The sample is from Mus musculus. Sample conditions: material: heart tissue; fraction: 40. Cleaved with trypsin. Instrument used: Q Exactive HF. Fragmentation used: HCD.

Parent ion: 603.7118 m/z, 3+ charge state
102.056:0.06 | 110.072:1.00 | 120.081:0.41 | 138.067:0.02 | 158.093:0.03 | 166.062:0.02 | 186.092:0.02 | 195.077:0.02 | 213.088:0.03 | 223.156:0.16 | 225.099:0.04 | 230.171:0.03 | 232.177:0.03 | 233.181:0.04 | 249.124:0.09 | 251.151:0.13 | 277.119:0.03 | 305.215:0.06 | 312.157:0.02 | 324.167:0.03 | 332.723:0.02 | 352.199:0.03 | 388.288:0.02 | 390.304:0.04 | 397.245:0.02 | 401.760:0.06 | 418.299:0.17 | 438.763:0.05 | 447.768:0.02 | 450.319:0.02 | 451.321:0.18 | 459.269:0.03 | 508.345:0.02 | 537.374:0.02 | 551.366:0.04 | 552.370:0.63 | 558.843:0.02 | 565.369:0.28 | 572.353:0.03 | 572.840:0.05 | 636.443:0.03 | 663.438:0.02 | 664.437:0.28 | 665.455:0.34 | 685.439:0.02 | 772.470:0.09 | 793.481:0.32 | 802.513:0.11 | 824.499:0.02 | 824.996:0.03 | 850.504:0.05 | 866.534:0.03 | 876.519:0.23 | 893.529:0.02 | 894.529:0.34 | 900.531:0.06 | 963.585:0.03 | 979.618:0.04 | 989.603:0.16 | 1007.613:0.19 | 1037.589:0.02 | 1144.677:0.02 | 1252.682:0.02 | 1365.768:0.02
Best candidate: [TMTpro]-LFVETLHITK[TMTpro], near certain, 99%
Mods: a TMTpro tag on the N-terminus and a TMTpro tag on K10; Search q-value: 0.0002; From protein: Titin (Ttn, A2ASS6); Position in protein: 2883-2892; Neutral mass: 1808.114 Da; Order not fixed by the main ion series: none
Marked peaks: 110.072 H immonium, 552.370 y2, 120.081 F immonium, 665.455 y3, 894.529 b5, 793.481 b4, 565.369 b2, 664.437 b3, 876.519 b5-H2O, 1007.613 b6, 451.321 y1, 418.299 b1, 223.156 int LH-CO, 989.603 b6-H2O, 251.151 int LH, 802.513 y4, 102.056 E immonium, 401.760 y4(2+), 305.215 cleaved tag, 572.840 b7(2+), 390.304 a1, 979.618 a6, 866.534 a5, 352.199 int TLH, 636.443 a3, 1144.677 b7, 537.374 a2